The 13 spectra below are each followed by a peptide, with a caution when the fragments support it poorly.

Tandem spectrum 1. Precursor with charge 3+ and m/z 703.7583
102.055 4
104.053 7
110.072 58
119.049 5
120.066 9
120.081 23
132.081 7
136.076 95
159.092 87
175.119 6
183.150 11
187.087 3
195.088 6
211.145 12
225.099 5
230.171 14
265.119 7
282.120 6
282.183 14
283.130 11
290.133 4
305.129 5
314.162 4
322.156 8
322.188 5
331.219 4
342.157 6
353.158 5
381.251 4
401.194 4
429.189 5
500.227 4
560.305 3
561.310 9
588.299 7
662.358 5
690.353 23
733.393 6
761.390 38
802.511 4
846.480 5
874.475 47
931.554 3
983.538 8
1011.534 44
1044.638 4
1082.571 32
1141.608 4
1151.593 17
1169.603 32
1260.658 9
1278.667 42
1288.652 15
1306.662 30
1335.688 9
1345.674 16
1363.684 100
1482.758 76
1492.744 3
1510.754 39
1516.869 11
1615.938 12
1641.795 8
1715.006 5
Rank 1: LPLAVVGSNTIIEVNGK(tmt)R (confidence 75%)
Observed mass: 2108.253 Da
Marked peaks: E immonium 102.06, y(1) 175.12, a(2) 183.15, b(2) 211.15, cleaved tag 230.17, y(5) 802.51, y(6) 931.55, y(7) 1044.64, y(12) 1516.87, y(13) 1615.94, y(14) 1715.01

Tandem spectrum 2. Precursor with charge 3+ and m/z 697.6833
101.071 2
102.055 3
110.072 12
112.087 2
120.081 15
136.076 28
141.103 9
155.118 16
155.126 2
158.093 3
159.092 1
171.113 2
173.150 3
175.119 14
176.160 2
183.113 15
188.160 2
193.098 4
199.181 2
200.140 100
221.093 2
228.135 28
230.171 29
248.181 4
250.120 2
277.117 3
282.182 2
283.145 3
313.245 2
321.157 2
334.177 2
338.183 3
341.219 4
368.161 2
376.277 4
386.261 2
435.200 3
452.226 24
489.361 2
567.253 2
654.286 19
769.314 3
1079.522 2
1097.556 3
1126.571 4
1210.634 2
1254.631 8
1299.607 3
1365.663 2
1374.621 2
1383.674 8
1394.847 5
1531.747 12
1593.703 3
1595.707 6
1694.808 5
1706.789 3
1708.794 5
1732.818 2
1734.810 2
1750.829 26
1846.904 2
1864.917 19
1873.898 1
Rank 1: NIIGYFEQK(tmt)DSDNYR (confidence 99%)
Share of listed intensity explained: 69%
Protein's organism: Homo sapiens
Observed mass: 2090.028 Da
Marked peaks: Q immonium 101.07, E immonium 102.06, R-NH3 immonium 112.09, F immonium 120.08, Y immonium 136.08, y(1)-NH3 158.09, int. IG 171.11, y(1) 175.12, int. GY-CO 193.10, a(2) 200.14, int. GY 221.09, b(2) 228.14, cleaved tag 230.17, int. FE 277.12, y(2)-NH3 321.16, int. IGY 334.18, y(2) 338.18, b(3) 341.22, int. GYF 368.16, y(3)-NH3 435.20, y(3) 452.23, y(4) 567.25, y(5) 654.29, y(6) 769.31, y(7) 1126.57, y(8) 1254.63, y(9)-H2O 1365.66, y(9) 1383.67, y(12)-H2O 1732.82, y(12) 1750.83

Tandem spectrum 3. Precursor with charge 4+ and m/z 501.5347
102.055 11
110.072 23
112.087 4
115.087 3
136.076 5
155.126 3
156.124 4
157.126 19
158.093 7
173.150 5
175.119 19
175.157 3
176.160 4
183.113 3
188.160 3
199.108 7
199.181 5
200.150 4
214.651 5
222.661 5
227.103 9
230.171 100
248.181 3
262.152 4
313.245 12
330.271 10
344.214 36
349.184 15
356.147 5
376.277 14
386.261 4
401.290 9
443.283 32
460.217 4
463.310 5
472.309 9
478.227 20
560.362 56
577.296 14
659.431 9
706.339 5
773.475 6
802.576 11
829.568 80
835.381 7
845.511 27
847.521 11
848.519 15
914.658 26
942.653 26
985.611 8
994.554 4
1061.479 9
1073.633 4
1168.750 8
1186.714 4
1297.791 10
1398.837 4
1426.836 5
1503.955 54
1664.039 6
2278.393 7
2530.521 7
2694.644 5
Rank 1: NK(tmt)K(tmt)LPEEEVESSR (confidence 99%)
Share of listed intensity explained: 46%
Protein's organism: Homo sapiens
Observed mass: 2002.110 Da
Marked peaks: E immonium 102.06, R-NH3 immonium 112.09, y(1)-NH3 158.09, y(1) 175.12, cleaved tag 230.17, y(2) 262.15, y(3) 349.18, int. PEE 356.15, y(4)-H2O 460.22, b(2) 472.31, y(4) 478.23, y(5) 577.30, y(6) 706.34, b(3) 829.57, y(7) 835.38, a(4) 914.66, b(4) 942.65, y(9) 1061.48, b(6) 1168.75, b(7) 1297.79, a(8) 1398.84, b(8) 1426.84

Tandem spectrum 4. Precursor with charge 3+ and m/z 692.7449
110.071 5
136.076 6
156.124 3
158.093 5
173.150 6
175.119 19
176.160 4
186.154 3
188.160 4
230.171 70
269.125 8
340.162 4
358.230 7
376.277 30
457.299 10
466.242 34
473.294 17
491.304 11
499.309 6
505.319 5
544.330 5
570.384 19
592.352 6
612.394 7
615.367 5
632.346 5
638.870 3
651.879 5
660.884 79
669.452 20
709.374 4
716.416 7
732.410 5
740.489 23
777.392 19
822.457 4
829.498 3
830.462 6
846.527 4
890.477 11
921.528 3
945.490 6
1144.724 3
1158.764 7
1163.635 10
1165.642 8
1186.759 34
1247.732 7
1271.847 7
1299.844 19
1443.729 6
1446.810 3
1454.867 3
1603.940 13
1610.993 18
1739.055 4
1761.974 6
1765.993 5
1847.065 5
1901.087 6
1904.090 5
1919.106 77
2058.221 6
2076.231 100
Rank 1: K(tmt)DAATIK(tmt)LPVDQYR (confidence 75%); (tmt)-KDAATIK(tmt)LPVDQYR (confidence 25%)
Same sequence; the site is what is uncertain.
Protein's organism: Homo sapiens
Observed mass: 2075.213 Da
Marked peaks (first sequence): Y immonium 136.08, y(1)-NH3 158.09, y(1) 175.12, cleaved tag 230.17, y(3) 466.24, b(2) 473.29, b(3) 544.33, b(4) 615.37, b(5) 716.42, y(6) 777.39, b(6) 829.50, y(7) 890.48, a(7) 1158.76, b(7) 1186.76, y(8) 1247.73, a(8) 1271.85, b(8) 1299.84, y(12) 1603.94, b(11) 1610.99, b(12) 1739.06, prec 2076.23

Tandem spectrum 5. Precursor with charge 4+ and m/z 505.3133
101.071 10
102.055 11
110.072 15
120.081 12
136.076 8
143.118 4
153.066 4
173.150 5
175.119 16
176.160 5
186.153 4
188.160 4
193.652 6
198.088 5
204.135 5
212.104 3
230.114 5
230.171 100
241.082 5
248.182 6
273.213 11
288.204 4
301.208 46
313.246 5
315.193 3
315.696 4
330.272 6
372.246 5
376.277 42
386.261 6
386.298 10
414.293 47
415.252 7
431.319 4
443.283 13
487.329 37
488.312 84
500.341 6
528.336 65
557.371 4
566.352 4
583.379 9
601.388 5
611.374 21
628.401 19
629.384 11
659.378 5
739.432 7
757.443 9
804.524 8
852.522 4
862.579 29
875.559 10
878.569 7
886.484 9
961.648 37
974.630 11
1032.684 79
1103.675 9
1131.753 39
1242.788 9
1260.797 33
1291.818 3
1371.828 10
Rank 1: (tmt)-AINTQEVAVK(tmt)EK(tmt) picked at isotope +1 (confidence 99%)
Share of listed intensity explained: 64%
Protein's organism: Homo sapiens
Observed mass: 2017.224 Da (M+1 peak)
Marked peaks: Q immonium 101.07, E immonium 102.06, int. TQ-H2O 212.10, int. TQ 230.11, cleaved tag 230.17, a(1) 273.21, b(1) 301.21, y(1) 376.28, a(2) 386.30, b(2) 414.29, a(3) 500.34, b(3) 528.34, y(6)-H2O^2+ 557.37, a(4) 601.39, b(4)-H2O 611.37, b(4) 629.38, b(5)-H2O 739.43, b(5) 757.44, y(3) 862.58, b(6) 886.48, y(4) 961.65, y(5) 1032.68, y(6) 1131.75, y(7)-H2O 1242.79, y(7) 1260.80, y(8)-NH3 1371.83

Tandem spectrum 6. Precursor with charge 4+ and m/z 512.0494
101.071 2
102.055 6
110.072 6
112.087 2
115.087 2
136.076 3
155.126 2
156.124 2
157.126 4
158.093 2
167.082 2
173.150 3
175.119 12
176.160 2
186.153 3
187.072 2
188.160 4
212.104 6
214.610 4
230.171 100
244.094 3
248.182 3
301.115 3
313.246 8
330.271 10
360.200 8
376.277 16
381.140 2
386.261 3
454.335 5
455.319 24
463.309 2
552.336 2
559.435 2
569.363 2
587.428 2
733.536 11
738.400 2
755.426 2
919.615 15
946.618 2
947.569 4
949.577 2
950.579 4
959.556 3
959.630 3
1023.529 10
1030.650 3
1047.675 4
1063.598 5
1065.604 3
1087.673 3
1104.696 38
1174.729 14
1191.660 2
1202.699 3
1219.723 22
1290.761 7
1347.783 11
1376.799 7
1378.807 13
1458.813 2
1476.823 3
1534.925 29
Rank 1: (tmt)-KPNEGADGQWK(tmt)K(tmt) (confidence 95%)
Share of listed intensity explained: 60%
Protein's organism: Homo sapiens
Observed mass: 2044.168 Da
Marked peaks: Q immonium 101.07, E immonium 102.06, cleaved tag 230.17, int. GAD 244.09, int. NEG 301.12, a(1) 330.27, y(1) 376.28, b(2) 455.32, b(3)-NH3 552.34, b(3) 569.36, y(2) 733.54, b(5)-NH3 738.40, b(5) 755.43, y(3) 919.62, y(4)-NH3 1030.65, y(4) 1047.68, y(5)-NH3 1087.67, y(5) 1104.70, y(6)-NH3 1202.70, y(6) 1219.72, y(7) 1290.76, y(8) 1347.78, y(9)-H2O 1458.81, y(9) 1476.82

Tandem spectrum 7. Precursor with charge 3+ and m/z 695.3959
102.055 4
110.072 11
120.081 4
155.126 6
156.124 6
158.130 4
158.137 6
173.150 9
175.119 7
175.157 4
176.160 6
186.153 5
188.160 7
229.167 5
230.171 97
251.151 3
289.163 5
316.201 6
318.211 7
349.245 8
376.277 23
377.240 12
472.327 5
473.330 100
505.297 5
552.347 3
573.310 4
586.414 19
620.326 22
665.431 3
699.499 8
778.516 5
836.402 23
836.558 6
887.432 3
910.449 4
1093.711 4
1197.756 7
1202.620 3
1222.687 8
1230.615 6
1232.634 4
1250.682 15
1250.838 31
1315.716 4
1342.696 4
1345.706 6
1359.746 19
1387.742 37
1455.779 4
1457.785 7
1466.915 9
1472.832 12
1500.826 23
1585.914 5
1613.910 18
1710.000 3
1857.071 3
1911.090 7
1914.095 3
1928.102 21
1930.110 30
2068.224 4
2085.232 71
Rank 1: (tmt)-VEN(deam)GQEPVIK(tmt)LENR (confidence 30%)
Observed mass: 2083.166 Da
Marked peaks: E immonium 102.06, y(1) 175.12, cleaved tag 230.17, y(2) 289.16, b(3) 573.31, b(6) 887.43, y(8) 1197.76

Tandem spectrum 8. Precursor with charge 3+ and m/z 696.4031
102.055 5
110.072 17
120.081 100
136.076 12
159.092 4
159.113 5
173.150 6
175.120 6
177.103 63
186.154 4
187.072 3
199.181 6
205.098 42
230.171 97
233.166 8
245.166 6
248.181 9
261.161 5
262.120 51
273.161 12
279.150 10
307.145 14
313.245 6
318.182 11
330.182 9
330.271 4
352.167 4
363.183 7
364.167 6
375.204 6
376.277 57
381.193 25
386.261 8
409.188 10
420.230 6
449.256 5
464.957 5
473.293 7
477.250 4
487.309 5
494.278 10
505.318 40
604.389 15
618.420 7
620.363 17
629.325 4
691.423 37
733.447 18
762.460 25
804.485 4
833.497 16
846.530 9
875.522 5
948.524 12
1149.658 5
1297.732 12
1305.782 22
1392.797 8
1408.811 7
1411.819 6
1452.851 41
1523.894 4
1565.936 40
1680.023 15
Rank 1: GFGFILFK(tmt)DAASVEK(tmt) (confidence 99%)
Share of listed intensity explained: 75%
Protein's organism: Homo sapiens
Observed mass: 2086.187 Da
Marked peaks: E immonium 102.06, F immonium 120.08, a(2) 177.10, int. DA 187.07, b(2) 205.10, cleaved tag 230.17, int. FI-CO 233.17, int. FI 261.16, b(3) 262.12, int. GFI 318.18, int. FGF 352.17, y(1) 376.28, a(4) 381.19, b(4) 409.19, int. K(tmt)D 473.29, y(2)-H2O 487.31, y(2) 505.32, y(3) 604.39, int. LFK(tmt) 618.42, int. FK(tmt)D 620.36, y(4) 691.42, int. LFK(tmt)D 733.45, y(5) 762.46, y(6) 833.50, y(7) 948.52, y(8) 1305.78, y(9) 1452.85, y(10) 1565.94

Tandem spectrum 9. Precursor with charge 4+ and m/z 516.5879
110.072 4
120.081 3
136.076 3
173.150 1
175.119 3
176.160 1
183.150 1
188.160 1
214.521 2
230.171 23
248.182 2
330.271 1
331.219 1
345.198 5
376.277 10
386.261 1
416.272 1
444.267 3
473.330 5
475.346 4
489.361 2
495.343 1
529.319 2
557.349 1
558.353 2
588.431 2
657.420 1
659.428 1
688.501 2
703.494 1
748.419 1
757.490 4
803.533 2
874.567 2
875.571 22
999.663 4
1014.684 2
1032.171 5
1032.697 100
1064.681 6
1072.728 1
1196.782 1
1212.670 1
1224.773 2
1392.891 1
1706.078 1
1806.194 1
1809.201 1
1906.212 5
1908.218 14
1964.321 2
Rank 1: (tmt)-AK(succ)LK(tmt)PGAPLRPK(tmt) (confidence 40%)
Observed mass: 2062.322 Da
Marked peaks: cleaved tag 230.17, y(1) 376.28, y(2) 473.33, b(2) 529.32, b(4) 999.66, prec^2+ 1032.17, y(8) 1064.68, a(7) 1196.78, b(7) 1224.77

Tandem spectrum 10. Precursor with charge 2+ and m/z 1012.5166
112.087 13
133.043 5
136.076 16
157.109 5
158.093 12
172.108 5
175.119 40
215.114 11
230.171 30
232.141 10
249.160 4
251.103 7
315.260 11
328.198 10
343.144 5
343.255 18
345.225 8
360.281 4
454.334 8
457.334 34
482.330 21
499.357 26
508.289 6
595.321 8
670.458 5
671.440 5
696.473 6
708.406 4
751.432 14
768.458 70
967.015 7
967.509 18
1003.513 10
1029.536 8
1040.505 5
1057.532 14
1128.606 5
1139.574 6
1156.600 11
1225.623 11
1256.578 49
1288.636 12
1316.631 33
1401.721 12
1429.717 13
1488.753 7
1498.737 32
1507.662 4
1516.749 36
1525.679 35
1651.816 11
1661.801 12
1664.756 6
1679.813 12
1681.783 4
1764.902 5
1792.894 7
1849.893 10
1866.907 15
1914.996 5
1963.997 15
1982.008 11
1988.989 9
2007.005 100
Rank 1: (tmt)-LRPGDC(cam)EVC(cam)ISYLGR (confidence 99%)
Share of listed intensity explained: 73%
Protein's organism: Homo sapiens
Observed mass: 2023.019 Da
Termini: one end was not made by the enzyme
Marked peaks: R-NH3 immonium 112.09, C(cam) immonium 133.04, Y immonium 136.08, y(1)-H2O 157.11, y(1)-NH3 158.09, y(1) 175.12, y(2)-NH3 215.11, cleaved tag 230.17, y(2) 232.14, int. SY 251.10, a(1) 315.26, y(3)-NH3 328.20, b(1) 343.26, y(3) 345.23, b(2)-NH3 482.33, b(2) 499.36, y(4) 508.29, y(5) 595.32, y(6) 708.41, b(5)-NH3 751.43, b(5) 768.46, y(8) 967.51, prec-H2O^2+ 1003.51, a(7) 1029.54, b(7)-NH3 1040.51, b(7) 1057.53, a(8) 1128.61, b(8)-NH3 1139.57, b(8) 1156.60, y(10) 1256.58, a(9) 1288.64, b(9) 1316.63, a(10) 1401.72, b(10) 1429.72, a(11) 1488.75, b(11)-H2O 1498.74, y(13)-H2O 1507.66, b(11) 1516.75, y(13) 1525.68, a(12) 1651.82, b(12)-H2O 1661.80, y(14)-NH3 1664.76, b(12) 1679.81, y(14) 1681.78, a(13) 1764.90, b(13) 1792.89

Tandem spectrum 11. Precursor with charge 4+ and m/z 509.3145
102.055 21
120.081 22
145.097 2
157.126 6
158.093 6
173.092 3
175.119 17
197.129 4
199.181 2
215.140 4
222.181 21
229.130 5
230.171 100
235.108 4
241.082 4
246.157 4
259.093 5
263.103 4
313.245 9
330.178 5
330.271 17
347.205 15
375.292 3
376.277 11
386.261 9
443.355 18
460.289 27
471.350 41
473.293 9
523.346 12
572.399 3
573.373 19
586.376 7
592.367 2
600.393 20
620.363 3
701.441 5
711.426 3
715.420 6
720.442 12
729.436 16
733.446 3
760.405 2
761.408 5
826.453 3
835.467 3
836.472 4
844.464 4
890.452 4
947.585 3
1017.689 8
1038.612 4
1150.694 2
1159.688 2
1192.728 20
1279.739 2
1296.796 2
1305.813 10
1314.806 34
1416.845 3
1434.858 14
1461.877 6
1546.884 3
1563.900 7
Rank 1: K(tmt)IEEIK(tmt)DFLLTAR (confidence 70%); (tmt)-KIEEIK(tmt)DFLLTAR (confidence 25%)
Same sequence; the site is what is uncertain.
Protein's organism: Homo sapiens
Observed mass: 2033.229 Da
Marked peaks (first sequence): E immonium 102.06, F immonium 120.08, int. TA-CO 145.10, y(1)-NH3 158.09, int. TA 173.09, y(1) 175.12, int. LT-H2O 197.13, int. LT 215.14, y(2)-NH3 229.13, cleaved tag 230.17, int. DF-CO 235.11, int. EE-H2O 241.08, y(2) 246.16, int. EE 259.09, int. DF 263.10, y(3)-NH3 330.18, a(1) 330.27, y(3) 347.21, a(2) 443.36, y(4) 460.29, b(2) 471.35, int. K(tmt)D 473.29, a(3) 572.40, y(5) 573.37, int. IK(tmt)D 586.38, b(3) 600.39, int. K(tmt)DF 620.36, a(4) 701.44, b(4)-H2O 711.43, int. EIK(tmt)D 715.42, y(6) 720.44, b(4) 729.44, int. IK(tmt)DF 733.45, y(7) 835.47, y(8) 1192.73, b(7)-H2O 1296.80, y(9) 1305.81, b(7) 1314.81, y(10)-H2O 1416.85, y(10) 1434.86, b(8) 1461.88, y(11)-NH3 1546.88, y(11) 1563.90

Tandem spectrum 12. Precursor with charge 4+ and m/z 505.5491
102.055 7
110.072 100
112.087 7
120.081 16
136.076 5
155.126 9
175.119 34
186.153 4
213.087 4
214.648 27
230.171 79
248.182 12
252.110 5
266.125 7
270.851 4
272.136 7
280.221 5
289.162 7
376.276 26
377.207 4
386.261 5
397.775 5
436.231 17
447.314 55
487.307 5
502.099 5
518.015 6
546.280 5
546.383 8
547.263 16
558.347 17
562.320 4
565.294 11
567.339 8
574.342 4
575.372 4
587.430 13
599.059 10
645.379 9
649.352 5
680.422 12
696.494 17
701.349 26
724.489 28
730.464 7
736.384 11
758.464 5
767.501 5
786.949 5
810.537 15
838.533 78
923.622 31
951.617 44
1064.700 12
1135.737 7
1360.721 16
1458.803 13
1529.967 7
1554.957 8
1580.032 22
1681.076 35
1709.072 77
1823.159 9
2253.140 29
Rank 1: TAGVK(tmt)VETTEDLVAK(tmt) (confidence 85%)
Share of listed intensity explained: 18%
Protein's organism: Homo sapiens
Observed mass: 2018.167 Da
Marked peaks: E immonium 102.06, cleaved tag 230.17, y(1) 376.28, y(2) 447.31, y(3) 546.38, b(6)-H2O 767.50, b(11) 1360.72

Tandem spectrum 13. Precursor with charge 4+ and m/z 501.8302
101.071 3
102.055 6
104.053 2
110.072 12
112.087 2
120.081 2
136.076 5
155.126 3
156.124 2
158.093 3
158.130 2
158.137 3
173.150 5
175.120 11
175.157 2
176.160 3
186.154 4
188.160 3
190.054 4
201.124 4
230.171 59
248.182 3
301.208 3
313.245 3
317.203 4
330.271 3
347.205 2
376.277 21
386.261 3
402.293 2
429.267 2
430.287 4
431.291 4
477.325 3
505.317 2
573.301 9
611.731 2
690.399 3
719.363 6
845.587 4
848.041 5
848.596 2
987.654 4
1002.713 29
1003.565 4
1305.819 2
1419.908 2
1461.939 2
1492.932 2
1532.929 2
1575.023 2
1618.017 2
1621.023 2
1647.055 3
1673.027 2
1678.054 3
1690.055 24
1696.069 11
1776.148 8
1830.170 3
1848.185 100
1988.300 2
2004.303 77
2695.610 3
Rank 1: (tmt)-SLIGK(tmt)K(tmt)GQQ(deam)K(tmt) (confidence 80%)
Observed mass: 2003.292 Da
Marked peaks: Q immonium 101.07, cleaved tag 230.17, b(1) 317.20, y(1) 376.28, a(2) 402.29, b(2) 430.29, y(2) 505.32, y(4) 690.40, y(7) 1461.94, y(8) 1575.02, prec 2004.30

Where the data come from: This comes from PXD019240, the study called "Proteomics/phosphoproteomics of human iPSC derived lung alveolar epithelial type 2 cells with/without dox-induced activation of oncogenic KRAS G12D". The sample under study is from Homo sapiens. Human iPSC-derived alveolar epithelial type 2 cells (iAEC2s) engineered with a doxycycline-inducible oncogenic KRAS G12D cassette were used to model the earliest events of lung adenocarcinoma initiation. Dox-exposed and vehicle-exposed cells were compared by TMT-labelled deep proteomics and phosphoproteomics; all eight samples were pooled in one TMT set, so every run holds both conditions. Tryptic digestion, TMT 10-plex labelling of eight samples, pooling, basic reversed-phase HPLC into 12 fractions; each fraction analysed directly for proteome and after phosphopeptide enrichment; HCD on Q Exactive HF-X; MaxQuant/Andromeda peak lists. The protease here was trypsin. Data acquired on Q Exactive HF-X. Note that fragments of known charge are reported as if singly charged.